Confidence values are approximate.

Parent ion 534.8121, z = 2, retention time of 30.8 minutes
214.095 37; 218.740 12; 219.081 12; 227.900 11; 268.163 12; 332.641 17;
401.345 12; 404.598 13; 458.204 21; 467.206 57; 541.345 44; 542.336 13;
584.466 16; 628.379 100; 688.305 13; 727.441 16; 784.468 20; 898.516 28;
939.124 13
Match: GINGVSPK[+42.0106]VR (prob. 0.99)
Modified residues: acetylation on K8 | Monoisotopic mass: 1067.6087 Da | Bond coverage: 5 of 9 | Source protein: Large ribosomal subunit protein uL30 (RPL7, P18124) | Protein positions: 97-106 | Measured neutral mass: 1067.610 Da
Fragment ions:
541.35  y4
628.38  y5
727.44  y6
784.47  y7
898.52  y8

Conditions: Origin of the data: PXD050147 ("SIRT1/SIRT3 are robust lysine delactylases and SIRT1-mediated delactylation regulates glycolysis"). Biological source: Homo sapiens. Recorded for this sample: strain: HepG2; material: cells; health: hepatoblastoma; genotype: wild type; extract: lysine acetylation peptide enrichment (pan anti-Kac). Enzymatic digestion was performed using trypsin. Fragment spectra were generated by HCD and measured on Q Exactive HF.